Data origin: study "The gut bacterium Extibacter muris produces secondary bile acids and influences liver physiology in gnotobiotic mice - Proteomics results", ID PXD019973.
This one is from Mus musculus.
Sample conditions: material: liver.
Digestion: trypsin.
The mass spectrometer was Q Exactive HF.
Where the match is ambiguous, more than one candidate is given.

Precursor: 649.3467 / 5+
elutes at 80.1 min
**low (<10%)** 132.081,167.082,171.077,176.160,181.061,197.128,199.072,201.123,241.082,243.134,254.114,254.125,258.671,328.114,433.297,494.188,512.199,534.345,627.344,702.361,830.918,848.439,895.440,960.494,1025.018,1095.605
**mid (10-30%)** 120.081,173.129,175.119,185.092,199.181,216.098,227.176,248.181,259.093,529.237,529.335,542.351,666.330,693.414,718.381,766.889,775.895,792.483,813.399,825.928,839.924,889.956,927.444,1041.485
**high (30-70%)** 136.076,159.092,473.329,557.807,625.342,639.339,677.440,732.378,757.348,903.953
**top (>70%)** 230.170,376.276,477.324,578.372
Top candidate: NREELDK(+229.16)YWSQQIEESTTVVTTK(+229.16) - firm
Formula: C136[13C]8H230N34[15N]2O48
Bonds covered: 14 of 22
Protein match: Keratin, type I cytoskeletal 18 (Krt18, P05784)
Protein positions: 256-278
Measured neutral mass: 3241.697 Da
Peak annotations: 136.076 = imm(Y); 159.092 = imm(W); 173.129 = internal-TV-CO; 201.123 = internal-TV; 216.098 = internal-SQ; 230.170 = whole tag; 241.082 = internal-EE-H2O; 243.134 = internal-EL; 254.125 = b(2)-NH3; 259.093 = internal-EE; 376.276 = y(1); 477.324 = y(2); 529.237 = b(4); 557.807 = b(7)^2+; 578.372 = y(3); 639.339 = b(8)^2+; 677.440 = y(4); 732.378 = b(9)^2+; 757.348 = b(6); 766.889 = b(10)-H2O^2+; 775.895 = b(10)^2+; 830.918 = b(11)-H2O^2+; 839.924 = b(11)^2+; 895.440 = b(12)-NH3^2+; 903.953 = b(12)^2+; 960.494 = b(13)^2+; 1025.018 = b(14)^2+